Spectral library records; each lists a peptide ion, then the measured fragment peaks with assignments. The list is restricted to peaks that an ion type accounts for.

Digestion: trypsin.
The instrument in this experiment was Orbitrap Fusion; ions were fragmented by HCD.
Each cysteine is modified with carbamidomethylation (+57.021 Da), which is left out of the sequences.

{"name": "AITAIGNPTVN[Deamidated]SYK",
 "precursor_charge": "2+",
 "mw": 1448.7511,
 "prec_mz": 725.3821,
 "masses": [129.102,130.086,136.075,147.112,157.133,185.128,268.165,285.156,286.176,339.202,357.213,397.208,512.235,809.402,980.467],
 "heights": [68,28,100,64,55,31,28,22,27,42,34,23,42,46,42],
 "assignment": ["y1-H2O","y1-NH3","immonium Y","y1","a2","b2","b3-H2O","int. IGN","b3","b4-H2O","b4","y3","y4","y7","y9"]}
Confidence in the match: 99%